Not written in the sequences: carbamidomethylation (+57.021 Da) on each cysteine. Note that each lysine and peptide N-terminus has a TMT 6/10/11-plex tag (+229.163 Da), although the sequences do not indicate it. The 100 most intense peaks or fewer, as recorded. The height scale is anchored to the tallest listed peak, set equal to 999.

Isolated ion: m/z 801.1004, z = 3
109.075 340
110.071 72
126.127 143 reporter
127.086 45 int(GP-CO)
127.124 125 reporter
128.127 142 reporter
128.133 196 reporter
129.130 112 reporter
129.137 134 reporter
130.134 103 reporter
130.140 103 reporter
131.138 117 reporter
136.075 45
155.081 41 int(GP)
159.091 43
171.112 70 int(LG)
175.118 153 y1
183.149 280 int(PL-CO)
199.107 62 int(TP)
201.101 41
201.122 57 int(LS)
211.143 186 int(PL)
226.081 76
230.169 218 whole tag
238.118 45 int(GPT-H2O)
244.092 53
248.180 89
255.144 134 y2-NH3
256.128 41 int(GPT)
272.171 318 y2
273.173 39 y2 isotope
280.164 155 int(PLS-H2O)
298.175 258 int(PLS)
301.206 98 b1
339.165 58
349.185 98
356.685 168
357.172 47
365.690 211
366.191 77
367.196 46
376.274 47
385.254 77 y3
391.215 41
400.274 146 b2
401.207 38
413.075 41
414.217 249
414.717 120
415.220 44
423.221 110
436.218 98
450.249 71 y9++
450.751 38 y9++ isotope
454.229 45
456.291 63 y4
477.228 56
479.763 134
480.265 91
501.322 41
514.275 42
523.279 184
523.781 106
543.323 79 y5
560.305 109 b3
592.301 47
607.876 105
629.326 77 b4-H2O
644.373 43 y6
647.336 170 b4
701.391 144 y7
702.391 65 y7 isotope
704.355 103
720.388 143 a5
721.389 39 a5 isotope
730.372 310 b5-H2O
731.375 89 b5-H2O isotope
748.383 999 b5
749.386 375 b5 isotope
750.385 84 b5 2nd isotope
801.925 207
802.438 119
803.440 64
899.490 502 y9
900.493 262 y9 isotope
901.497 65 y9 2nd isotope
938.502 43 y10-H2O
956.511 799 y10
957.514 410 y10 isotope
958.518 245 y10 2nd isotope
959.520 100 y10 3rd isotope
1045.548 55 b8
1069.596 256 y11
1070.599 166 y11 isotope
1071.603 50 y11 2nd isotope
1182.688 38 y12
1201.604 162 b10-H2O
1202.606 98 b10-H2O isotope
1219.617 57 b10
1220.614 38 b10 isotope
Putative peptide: AVCSTPLSSSLLGPTGTSALPR 99%
Modifications: only the fixed ones | Chemical formula: C100[13C]4H178N27[15N]O34S | Theoretical neutral mass: 2400.2886 Da | Precursor error: -3.8 ppm | Intensity explained: 73% | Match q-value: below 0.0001 | Protein's organism: Mus musculus | Precursor neutral mass: 2400.279 Da | Order not shown by the fragments: P6-S8, P14-T15

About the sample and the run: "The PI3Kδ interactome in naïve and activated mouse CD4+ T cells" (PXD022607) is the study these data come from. Taxonomy: Mus musculus. Recorded for this sample: material: CD4+ T cell blasts; extract: streptavidin affinity purification; mixed: p110δ-AviTag vs control pull-down, unstimulated vs TCR-stimulated. Peptides were generated by digestion with trypsin. The mass spectrometer used was Q Exactive Plus, with HCD as the fragmentation method.